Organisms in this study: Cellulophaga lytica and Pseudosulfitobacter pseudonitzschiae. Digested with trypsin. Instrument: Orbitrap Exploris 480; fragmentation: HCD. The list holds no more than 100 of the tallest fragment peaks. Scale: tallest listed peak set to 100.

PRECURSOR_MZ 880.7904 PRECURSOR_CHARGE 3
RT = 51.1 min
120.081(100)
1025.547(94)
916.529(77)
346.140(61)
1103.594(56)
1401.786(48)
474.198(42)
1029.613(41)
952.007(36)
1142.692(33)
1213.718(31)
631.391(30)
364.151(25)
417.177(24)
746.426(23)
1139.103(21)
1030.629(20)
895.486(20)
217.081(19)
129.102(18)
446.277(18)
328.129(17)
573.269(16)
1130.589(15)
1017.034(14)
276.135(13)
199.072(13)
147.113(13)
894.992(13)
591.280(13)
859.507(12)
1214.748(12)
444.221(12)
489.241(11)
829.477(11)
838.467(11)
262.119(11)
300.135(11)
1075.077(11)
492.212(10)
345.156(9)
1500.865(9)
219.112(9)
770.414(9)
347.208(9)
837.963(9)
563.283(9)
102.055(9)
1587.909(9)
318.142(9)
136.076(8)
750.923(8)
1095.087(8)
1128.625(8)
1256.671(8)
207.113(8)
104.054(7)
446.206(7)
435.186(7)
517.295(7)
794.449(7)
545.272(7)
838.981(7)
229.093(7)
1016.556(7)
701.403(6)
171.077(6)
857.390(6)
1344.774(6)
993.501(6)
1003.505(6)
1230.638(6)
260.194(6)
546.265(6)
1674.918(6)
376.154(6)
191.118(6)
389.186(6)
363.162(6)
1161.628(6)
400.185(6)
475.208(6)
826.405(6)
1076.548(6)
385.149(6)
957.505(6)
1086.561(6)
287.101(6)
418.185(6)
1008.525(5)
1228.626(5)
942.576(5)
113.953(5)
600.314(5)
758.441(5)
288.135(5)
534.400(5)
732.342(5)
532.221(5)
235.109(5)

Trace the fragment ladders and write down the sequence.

Neutral mass 2639.349 Da (precursor m/z 880.7904, 3+).

y series, read from the C-terminus, beginning at water plus a proton (19.018):
y1 147.113: +128.095 = K
y2 260.194: +113.081 = L/I
y3 446.277: +186.083 = W
y5 631.391: +185.114 = a gap that fits G + K (order open)
y6 746.426: +115.035 = D
y7 859.507: +113.081 = L/I
y8 916.529: +57.022 = G
y9 1029.613: +113.084 = L/I
y10 1142.692: +113.079 = L/I
y11 1213.718: +71.026 = A
y12 1344.774: +131.056 = M
y13 1401.786: +57.012 = G
y14 1500.865: +99.079 = V
y15 1587.909: +87.044 = S
Whole peptide (MH+) minus the last y ion: 1052.45 = an unresolved gap

Here is the b series, read from the N-terminus and starting from a proton (1.007):
b2 217.081: +216.074 = a gap that fits C + L/I, or D + T, or E + S (order open)
b3 364.151: +147.070 = F
b4 435.186: +71.035 = A
b5 492.212: +57.026 = G
b6 591.280: +99.068 = V

Across the two ladders, b 591.280 to the complement of y 1587.909: 462.17 = an unresolved gap

So far the sequence reads [gap 216.074]FAGV[gap 462.17]SVGMALLGLD[gap 185.114]WLK, with masses in place of the unread parts. Leu and Ile weigh the same, so both are written L.

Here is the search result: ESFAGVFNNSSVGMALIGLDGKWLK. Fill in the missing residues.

Gap 216.074 -> ES (216.075)
Gap 462.17 -> FNNS (462.186)
Gap 185.114 -> GK (185.116)
Peptide mass: 2639.342 Da (calculated).

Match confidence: near certain
Identified fragments: 102.055 (a1) | 104.054 (immonium M) | 120.081 (immonium F) | 129.102 (y1-H2O) | 147.113 (y1) | 191.118 (internal-FA-CO) | 199.072 (b2-H2O) | 207.113 (internal-SF-CO) | 217.081 (b2) | 219.112 (internal-FA) | 229.093 (internal-NN) | 235.109 (internal-SF) | 260.194 (y2) | 262.119 (internal-FN) | 276.135 (internal-FAG) | 346.140 (b3-H2O) | 364.151 (b3) | 417.177 (b4-H2O) | 435.186 (b4) | 446.277 (y3) | 474.198 (b5-H2O) | 492.212 (b5) | 563.283 (a6) | 573.269 (b6-H2O) | 591.280 (b6) | 631.391 (y5) | 701.403 (y13^2+) | 746.426 (y6) | 750.923 (y14^2+) | 794.449 (y15^2+) | 837.963 (y16^2+) | 838.467 (y16^2+ isotope) | 859.507 (y7) | 894.992 (y17^2+) | 895.486 (y17^2+ isotope) | 916.529 (y8) | 952.007 (y18^2+) | 1016.556 (y19-H2O^2+) | 1017.034 (y19-NH3^2+) | 1025.547 (y19^2+) | 1029.613 (y9) | 1075.077 (y20^2+) | 1095.087 (y21-NH3^2+) | 1103.594 (y21^2+) | 1130.589 (y22-NH3^2+) | 1139.103 (y22^2+) | 1142.692 (y10) | 1213.718 (y11) | 1344.774 (y12) | 1401.786 (y13) | 1500.865 (y14) | 1587.909 (y15) | 1674.918 (y16)